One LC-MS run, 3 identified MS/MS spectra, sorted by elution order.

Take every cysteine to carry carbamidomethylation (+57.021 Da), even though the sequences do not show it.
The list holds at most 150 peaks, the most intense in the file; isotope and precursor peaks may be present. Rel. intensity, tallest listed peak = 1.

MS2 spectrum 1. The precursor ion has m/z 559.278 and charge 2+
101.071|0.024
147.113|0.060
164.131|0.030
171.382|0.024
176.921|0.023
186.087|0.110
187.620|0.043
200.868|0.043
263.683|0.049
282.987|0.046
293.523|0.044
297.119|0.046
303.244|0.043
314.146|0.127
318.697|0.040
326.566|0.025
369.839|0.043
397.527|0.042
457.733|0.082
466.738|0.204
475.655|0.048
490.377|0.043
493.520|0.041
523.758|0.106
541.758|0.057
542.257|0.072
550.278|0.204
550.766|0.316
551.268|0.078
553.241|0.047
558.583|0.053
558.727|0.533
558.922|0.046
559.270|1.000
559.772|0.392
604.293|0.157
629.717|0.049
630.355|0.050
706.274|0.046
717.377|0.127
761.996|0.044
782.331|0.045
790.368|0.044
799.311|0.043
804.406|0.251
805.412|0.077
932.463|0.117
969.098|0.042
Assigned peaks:
101.071: imm. Q
147.113: y1
186.087: b2
297.119: b3-NH3
314.146: b3
457.733: y8-H2O 2+
466.738: y8 2+
523.758: y9 2+
550.278: prec-H2O 2+
550.766: prec-NH3 2+
551.268: prec-NH3 2+ 13C
604.293: y5
717.377: y6
804.406: y7
805.412: y7 13C
932.463: y8
Proposed sequence: ANQSLEEAQK
Certainty: very high, 99%
Elemental formula: C45H76N14O19
Neutral mass: 1116.541 Da

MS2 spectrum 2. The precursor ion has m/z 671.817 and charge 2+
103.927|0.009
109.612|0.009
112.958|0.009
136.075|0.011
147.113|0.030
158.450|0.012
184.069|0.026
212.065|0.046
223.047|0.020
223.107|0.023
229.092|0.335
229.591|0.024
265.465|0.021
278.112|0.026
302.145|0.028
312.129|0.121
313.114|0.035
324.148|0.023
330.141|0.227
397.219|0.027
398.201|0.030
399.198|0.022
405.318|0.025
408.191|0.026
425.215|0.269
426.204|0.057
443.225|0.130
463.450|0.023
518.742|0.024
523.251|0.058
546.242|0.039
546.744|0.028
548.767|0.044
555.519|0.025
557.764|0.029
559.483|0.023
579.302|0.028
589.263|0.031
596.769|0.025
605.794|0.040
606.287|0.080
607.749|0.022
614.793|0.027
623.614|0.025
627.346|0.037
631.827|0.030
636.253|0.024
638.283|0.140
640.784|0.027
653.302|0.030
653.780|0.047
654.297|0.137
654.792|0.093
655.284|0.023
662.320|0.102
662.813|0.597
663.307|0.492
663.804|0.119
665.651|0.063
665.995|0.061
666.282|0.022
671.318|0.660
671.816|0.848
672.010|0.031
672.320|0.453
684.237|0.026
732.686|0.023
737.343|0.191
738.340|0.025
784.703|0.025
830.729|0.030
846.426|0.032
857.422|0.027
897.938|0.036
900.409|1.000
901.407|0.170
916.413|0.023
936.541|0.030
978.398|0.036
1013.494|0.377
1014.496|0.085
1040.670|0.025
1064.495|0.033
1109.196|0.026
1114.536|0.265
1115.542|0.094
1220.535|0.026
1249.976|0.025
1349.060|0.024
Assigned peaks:
136.075: imm. Y
147.113: y1
212.065: b2-NH3
229.092: b2
302.145: a3
312.129: b3-H2O
313.114: b3-NH3
330.141: b3
425.215: b4-H2O
426.204: b4-NH3
443.225: b4
523.251: y4
548.767: y9-H2O 2+
589.263: b5-NH3
605.794: y10-H2O 2+
606.287: b5
614.793: y10 2+
638.283: y5
662.813: prec-H2O 2+
671.816: prec 2+
672.320: prec 2+ 13C
737.343: y6
738.340: y6 13C
900.409: y7
901.407: y7 13C
916.413: b8-H2O
1013.494: y8
1014.496: y8 13C
1114.536: y9
1115.542: y9 13C
Proposed sequence: NNTIYVDNFDK
Certainty: very high, 99%
Elemental formula: C59H87N15O21
Neutral mass: 1341.619 Da

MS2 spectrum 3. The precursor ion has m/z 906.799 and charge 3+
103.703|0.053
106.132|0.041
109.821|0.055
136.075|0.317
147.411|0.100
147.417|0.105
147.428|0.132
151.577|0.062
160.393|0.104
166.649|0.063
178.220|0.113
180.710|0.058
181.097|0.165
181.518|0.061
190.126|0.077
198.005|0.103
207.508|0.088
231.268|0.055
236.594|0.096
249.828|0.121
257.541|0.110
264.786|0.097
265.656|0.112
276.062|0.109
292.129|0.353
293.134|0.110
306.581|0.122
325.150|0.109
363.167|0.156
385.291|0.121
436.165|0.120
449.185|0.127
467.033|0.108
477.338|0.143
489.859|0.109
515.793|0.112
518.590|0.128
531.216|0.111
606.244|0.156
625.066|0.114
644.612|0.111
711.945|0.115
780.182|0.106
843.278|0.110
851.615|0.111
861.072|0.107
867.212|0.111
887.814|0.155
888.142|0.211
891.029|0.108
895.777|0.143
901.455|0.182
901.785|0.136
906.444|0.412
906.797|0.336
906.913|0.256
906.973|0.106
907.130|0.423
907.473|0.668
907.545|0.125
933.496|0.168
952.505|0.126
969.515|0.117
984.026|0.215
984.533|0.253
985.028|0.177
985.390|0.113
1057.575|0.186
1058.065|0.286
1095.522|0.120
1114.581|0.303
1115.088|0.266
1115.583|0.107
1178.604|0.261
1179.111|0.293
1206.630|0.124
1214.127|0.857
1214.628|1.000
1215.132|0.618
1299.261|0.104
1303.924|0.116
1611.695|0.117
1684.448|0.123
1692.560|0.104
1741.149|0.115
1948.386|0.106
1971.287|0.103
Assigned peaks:
136.075: imm. Y
292.129: b2
293.134: b2 13C
363.167: b3
906.797: prec 3+
907.130: prec 3+ 13C
907.473: prec 3+ 13C2
933.496: y17 2+
952.505: y8
984.026: y18 2+
984.533: y18 2+ 13C
985.028: y18 2+ 13C2
1057.575: y19 2+
1114.581: y20 2+
1115.088: y20 2+ 13C
1115.583: y20 2+ 13C2
1178.604: y21 2+
1179.111: y21 2+ 13C
1214.127: y22 2+
1214.628: y22 2+ 13C
1215.132: y22 2+ 13C2
Proposed sequence: YQAQNFTLVCIVSGGKPAPMVYFK
Certainty: high, 90%
Elemental formula: C126H192N30O33S2
Neutral mass: 2717.375 Da

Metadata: Conditions of this sample: run type: standard. The fragments were produced by HCD. Material: synthetic peptides.